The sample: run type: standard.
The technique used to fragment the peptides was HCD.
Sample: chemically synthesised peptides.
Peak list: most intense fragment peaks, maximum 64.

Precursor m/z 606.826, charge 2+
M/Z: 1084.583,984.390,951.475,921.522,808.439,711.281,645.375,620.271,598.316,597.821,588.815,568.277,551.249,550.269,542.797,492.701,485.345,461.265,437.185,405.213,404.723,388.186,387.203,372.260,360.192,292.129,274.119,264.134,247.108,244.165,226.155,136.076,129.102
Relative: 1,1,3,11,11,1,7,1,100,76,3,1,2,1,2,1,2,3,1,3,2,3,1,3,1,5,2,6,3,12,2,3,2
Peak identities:
| m/z | ion |
|---|---|
| 244.165 | y2 |
| 372.260 | y3 |
| 485.345 | y4 |
| 645.375 | y5 |
| 808.439 | y6 |
| 404.723 | y6++ |
| 921.522 | y7 |
| 461.265 | y7++ |
| 1084.583 | y8 |
| 542.797 | y8++ |
| 292.129 | b2 |
| 405.213 | b3 |
| 568.277 | b4 |
| 129.102 | y1-H2O |
| 226.155 | y2-H2O |
| 274.119 | b2-H2O |
| 387.203 | b3-H2O |
| 388.186 | b3-NH3 |
| 550.269 | b4-H2O |
| 551.249 | b4-NH3 |
| 711.281 | b5-NH3 |
| 951.475 | b7-H2O |
| 264.134 | a2 |
| 597.821 | p-H2O++ |
| 598.316 | p-NH3++ |
| 437.185 | internal-LYC[+57.0215] |
| 136.076 | imm Y |
Peptide call: QYLYC[+57.0215]LKPK, 99%
Modifications: carbamidomethylation on C5
Chemical formula: C57H89N13O14S
Explained intensity: 96%
Bonds covered: 7 of 8